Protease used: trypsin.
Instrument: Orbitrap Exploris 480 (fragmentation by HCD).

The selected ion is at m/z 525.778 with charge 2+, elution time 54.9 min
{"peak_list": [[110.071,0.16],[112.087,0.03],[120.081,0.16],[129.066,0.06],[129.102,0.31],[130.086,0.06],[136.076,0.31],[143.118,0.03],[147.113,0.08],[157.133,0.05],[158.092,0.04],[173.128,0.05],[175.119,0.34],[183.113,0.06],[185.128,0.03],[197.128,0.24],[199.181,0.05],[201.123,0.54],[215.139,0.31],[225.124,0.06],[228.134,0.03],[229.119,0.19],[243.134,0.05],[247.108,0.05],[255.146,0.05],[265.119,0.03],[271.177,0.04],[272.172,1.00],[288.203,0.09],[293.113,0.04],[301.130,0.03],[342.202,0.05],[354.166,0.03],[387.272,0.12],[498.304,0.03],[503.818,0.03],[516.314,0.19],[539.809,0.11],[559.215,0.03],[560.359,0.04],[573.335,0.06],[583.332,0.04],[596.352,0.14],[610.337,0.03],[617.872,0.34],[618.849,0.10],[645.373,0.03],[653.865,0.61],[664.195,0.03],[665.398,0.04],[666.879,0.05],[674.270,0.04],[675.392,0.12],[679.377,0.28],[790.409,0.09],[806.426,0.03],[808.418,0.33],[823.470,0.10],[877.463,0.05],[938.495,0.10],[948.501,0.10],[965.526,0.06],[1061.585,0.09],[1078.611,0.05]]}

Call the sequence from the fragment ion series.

Precursor: m/z 525.778; charge: 2+; neutral mass: 1049.541 Da.

From the C-terminus, the y series, with water plus one proton (19.018) as its origin:
y1 175.119: +156.101 = R
y2 288.203: +113.084 = L/I
y3 387.272: +99.069 = V
y4 516.314: +129.042 = E
y5 679.377: +163.063 = Y
y6 808.418: +129.041 = E
Remaining mass between the last y ion and MH+: 242.13 = a gap (could be E + L/I, or K + N, in either order)

These singly charged ions give only part of the sequence: <gap 242.13>EYEVLR. L is written for L/I.

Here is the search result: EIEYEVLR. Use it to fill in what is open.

Gap 242.13 -> EI (242.127)
Peptide mass: 1049.539 Da (calculated).

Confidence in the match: 0.99
Interpreted peaks: y1 = 175.119; y2 = 288.203; y3 = 387.272; y4 = 516.314; y5 = 679.377; y6 = 808.418; b2 = 243.134; y1-NH3 = 158.092; y2-NH3 = 271.177; y4-H2O = 498.304; y6-H2O = 790.409; b2-H2O = 225.124; b3-H2O = 354.166; a2 = 215.139; internal EVL = 342.202; immonium R-NH3 = 112.087; immonium Y = 136.076